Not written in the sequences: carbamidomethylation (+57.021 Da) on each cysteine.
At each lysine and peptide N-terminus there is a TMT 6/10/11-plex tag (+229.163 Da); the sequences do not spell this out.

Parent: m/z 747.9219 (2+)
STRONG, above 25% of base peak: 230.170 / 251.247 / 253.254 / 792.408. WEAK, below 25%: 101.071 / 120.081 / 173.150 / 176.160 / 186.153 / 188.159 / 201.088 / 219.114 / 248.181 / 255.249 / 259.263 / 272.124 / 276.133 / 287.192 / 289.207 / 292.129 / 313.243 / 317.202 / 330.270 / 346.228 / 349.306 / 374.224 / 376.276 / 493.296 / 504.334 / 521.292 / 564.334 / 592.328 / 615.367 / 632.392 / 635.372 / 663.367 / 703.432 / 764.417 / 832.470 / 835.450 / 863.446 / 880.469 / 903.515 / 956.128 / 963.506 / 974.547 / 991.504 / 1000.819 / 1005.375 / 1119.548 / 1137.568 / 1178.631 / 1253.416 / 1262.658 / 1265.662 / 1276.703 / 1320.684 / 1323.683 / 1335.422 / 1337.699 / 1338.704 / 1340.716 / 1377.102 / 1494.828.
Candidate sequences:
* SGFAAEAQQK	0.99
Elemental formula: C60[13C]8H109N15[15N]2O20
Monoisotopic mass: 1493.8244 Da
Matched intensity: 53%
Cleavages seen: 9 of 9
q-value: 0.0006
Protein: Transgelin (MGAL_10B074503, A0A8B6CWL2)
Position in protein: 8-17
Organism: Mytilus galloprovincialis
Measured neutral mass: 1493.829 Da
Stretches of unproven order: none
Fragment matches: 101.07 imm Q, 120.08 imm F, 230.17 intact tag, 272.12 internal AAE, 276.13 internal GFA, 289.21 a1, 317.20 b1, 346.23 a2, 374.22 b2, 376.28 y1, 493.30 a3, 504.33 y2, 521.29 b3, 564.33 a4, 592.33 b4, 615.37 y3-NH3, 632.39 y3, 635.37 a5, 663.37 b5, 703.43 y4, 764.42 a6, 792.41 b6, 832.47 y5, 835.45 a7, 863.45 b7, 903.52 y6, 963.51 a8, 974.55 y7, 991.50 b8, 1178.63 y9, 1494.83 prec

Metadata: In terms of species, the sample is from Mytilus galloprovincialis. Sample conditions: run type: fraction series; material: hemocytes; tmt mix: 5 control and 5 Vibrio splendidus infected pools; fraction: high pH fraction 5. The proteins underwent trypsin digestion. Note that the instrument was LTQ Orbitrap Elite.